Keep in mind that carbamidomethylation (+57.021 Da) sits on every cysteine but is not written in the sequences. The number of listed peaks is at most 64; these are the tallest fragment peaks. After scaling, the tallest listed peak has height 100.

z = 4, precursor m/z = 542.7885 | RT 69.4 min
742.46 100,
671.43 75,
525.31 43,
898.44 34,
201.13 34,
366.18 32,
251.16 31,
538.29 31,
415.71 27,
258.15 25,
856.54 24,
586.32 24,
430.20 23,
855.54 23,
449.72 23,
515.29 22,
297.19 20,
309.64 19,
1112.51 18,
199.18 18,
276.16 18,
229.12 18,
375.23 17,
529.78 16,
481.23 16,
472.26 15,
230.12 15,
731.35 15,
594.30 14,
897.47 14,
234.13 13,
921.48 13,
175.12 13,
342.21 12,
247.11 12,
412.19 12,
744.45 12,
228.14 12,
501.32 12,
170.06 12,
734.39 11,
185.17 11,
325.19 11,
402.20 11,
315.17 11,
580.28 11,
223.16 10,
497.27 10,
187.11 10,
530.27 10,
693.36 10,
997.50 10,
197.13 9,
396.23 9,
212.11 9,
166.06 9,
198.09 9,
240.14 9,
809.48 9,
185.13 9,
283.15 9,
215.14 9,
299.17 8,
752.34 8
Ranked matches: {"LHDVEHVLIDVGT[-18.0106]GYYVEK": "probable"}
PTMs: dehydration on T13
Molecular formula: C100H150N24O30
Share of listed intensity explained: 32%
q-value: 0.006
Protein match: Prefoldin subunit 5 (PFDN5, Q99471)
Order taken from the database: L1-H2, V4-E5, I9-D10, G12-G14, E18-K19
Fragment annotation: 198.09 is internal-GT[-18.0106]G; 223.16 is a2; 240.14 is internal-VGT[-18.0106]; 251.16 is b2; 258.15 is y2-H2O; 276.16 is y2; 342.21 is internal-LID; 366.18 is b3; 375.23 is y3; 415.71 is b7++; 449.72 is y8++; 472.26 is b8++; 538.29 is y4; 586.32 is b10++; 594.30 is b5; 731.35 is b6; 734.39 is b14++; 898.44 is y8; 997.50 is y9

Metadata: The sample was obtained from Homo sapiens. Recorded for this sample: strain: HK-2; material: cells. The proteins were cleaved with trypsin. Recorded with HCD fragmentation (instrument: Q Exactive).